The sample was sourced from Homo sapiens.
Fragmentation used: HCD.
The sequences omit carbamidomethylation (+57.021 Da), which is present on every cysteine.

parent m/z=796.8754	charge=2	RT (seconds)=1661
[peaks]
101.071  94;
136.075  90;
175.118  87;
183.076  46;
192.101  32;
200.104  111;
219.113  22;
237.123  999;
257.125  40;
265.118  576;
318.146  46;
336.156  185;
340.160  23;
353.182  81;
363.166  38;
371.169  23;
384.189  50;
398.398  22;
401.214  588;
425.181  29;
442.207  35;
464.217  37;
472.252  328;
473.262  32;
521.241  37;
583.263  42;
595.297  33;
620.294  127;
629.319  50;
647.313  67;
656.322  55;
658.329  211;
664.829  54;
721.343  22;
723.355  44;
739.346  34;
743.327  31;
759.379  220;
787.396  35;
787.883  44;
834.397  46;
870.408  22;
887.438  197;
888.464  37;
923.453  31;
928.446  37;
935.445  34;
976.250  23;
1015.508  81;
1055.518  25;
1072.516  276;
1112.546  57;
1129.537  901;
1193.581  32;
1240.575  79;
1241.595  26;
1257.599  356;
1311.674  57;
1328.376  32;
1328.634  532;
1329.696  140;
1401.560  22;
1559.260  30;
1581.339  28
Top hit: TYAQGGQQTWAPER (confidence 0.99)
PTMs: none
Molecular formula: C69H101N21O23
Error: -1.0 ppm
Protein: Filamin-A (FLNA, P21333)
Position in protein: 1762-1775
Protein's organism: Homo sapiens
Observed mass: 1591.736 Da
Stretches of unproven order: T1-Y2, P12-E13
Matched peaks:
| m/z | ion |
|---|---|
| 237.123 | a2 |
| 1129.537 | y10 |
| 401.214 | y3 |
| 265.118 | b2 |
| 1328.634 | y12 |
| 1257.599 | y11 |
| 472.252 | y4 |
| 1072.516 | y9 |
| 759.379 | y6 |
| 658.329 | y5 |
| 887.438 | y7 |
| 336.156 | b3 |
| 620.294 | y11-H2O++ |
| 200.104 | int AQ |
| 101.071 | imm(Q) |
| 136.075 | imm(Y) |
| 175.118 | y1 |
| 1015.508 | y8 |
| 1240.575 | y11-NH3 |
| 664.829 | y12++ |
| 384.189 | y3-NH3 |
| 318.146 | b3-H2O |
| 257.125 | int QQ |
| 363.166 | int YAQ |
| 521.241 | b5 |
| 464.217 | b4 |
| 371.169 | int QGGQ |
| 870.408 | y7-NH3 |